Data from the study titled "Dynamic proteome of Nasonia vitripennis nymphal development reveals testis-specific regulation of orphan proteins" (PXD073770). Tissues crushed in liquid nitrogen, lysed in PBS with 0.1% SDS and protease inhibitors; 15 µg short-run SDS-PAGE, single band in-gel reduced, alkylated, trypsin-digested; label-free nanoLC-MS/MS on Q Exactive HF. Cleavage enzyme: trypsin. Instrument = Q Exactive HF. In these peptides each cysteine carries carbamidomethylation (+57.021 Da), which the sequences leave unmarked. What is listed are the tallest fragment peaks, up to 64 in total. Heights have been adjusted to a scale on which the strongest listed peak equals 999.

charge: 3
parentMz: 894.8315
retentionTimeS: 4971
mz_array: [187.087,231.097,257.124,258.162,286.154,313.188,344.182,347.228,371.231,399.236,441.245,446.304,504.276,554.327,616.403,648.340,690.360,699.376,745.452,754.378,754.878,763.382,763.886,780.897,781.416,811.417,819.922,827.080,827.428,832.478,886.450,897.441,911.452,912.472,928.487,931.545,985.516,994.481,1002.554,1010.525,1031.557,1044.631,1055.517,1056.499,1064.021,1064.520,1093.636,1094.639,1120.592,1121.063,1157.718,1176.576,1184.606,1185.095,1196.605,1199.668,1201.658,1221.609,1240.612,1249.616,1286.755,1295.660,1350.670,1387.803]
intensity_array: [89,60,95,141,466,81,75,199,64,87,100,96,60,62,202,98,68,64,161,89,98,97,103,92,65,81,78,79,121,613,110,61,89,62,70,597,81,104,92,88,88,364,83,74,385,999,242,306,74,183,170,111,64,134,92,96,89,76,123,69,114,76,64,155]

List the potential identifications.
VWLGKDQTGPNVTELLVSEGLVTVK (99%)

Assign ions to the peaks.
- 231.097: internal-TE
- 258.162: a2
- 286.154: b2
- 344.182: internal-TEL
- 347.228: y3
- 371.231: internal-GLVT
- 399.236: b3
- 446.304: y4
- 616.403: y6
- 648.340: b12++
- 690.360: b13-NH3++
- 699.376: b6
- 745.452: y7
- 754.378: b14-H2O++
- 754.878: b14-NH3++
- 763.382: b14++
- 763.886: b14++ 13C
- 811.417: b15-NH3++
- 819.922: b15++
- 827.428: b7
- 832.478: y8
- 911.452: b8-NH3
- 928.487: b8
- 931.545: y9
- 985.516: b9
- 1044.631: y10
- 1157.718: y11
- 1196.605: b11
- 1286.755: y12
- 1295.660: b12
- 1387.803: y13

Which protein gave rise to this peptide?
Staphylococcal nuclease domain-containing protein 1 (A0A7M7H6T8), residues 113 to 137; the same sequence is also encoded elsewhere (other genes: 1).

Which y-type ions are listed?
y3, y4, y6, y7, y8, y9, y10, y11, y12 and y13.

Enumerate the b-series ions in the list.
b2, b3, b6, b7, b8, b9, b11, b12, b14 and b15.

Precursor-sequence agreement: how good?
Taking 894.8286 as the calculated m/z, the error equals +3.2 ppm.